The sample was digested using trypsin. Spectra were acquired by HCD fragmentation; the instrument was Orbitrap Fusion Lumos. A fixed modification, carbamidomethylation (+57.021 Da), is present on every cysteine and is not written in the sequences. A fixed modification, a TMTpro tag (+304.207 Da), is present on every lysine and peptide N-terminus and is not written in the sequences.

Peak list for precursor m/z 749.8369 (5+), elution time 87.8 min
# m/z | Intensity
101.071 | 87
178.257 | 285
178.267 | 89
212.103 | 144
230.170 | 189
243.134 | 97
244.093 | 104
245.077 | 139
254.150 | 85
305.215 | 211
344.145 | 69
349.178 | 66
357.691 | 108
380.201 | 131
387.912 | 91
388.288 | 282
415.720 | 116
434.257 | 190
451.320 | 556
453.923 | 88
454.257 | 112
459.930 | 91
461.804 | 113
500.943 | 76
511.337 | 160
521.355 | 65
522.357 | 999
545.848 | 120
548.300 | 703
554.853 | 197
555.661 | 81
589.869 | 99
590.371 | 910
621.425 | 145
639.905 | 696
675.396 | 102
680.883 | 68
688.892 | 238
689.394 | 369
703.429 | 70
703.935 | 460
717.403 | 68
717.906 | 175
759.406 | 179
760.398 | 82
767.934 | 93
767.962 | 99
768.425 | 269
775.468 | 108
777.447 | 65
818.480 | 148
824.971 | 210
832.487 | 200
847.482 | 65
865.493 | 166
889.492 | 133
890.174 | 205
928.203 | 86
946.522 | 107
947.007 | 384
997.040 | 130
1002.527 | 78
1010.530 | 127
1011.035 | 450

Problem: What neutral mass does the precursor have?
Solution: Take the m/z, subtract 1.00728, multiply what remains by 5, and you get 3744.148 Da.

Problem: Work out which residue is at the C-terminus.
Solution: That is lysine (K).

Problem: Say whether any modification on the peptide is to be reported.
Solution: No, none.

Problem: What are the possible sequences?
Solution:
1. GKGAVSAVQQELDKESGALVDEVAK - 99%

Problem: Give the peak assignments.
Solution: [(101.071, "imm(Q)"), (243.134, "int(EL)"), (245.077, "int(DE)"), (305.215, "cleaved tag"), (344.145, "int(VDE)"), (451.320, "y(1)"), (461.804, "b(4)^2"), (511.337, "b(5)^2"), (522.357, "y(2)"), (545.848, "b(6)-H2O^2"), (554.853, "b(6)^2"), (590.371, "b(7)^2"), (621.425, "y(3)"), (639.905, "b(8)^2"), (703.935, "b(9)^2"), (767.962, "b(10)^2"), (775.468, "b(14)^3"), (818.480, "b(15)^3"), (832.487, "b(11)^2"), (847.482, "b(16)^3"), (865.493, "y(5)"), (890.174, "b(18)^3")]

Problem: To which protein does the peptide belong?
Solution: Methionine aminopeptidase 2 (Metap2, O08663), residues 45 to 69.

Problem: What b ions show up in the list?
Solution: b4, b5, b6, b7, b8, b9, b10, b11, b14, b15, b16 and b18.

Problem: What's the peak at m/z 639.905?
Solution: The identity of the m/z 639.905 peak is b(8)^2: the first 8 residues (GKGAVSAV), charge 2+.

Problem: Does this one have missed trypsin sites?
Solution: 2: after K2 and K14.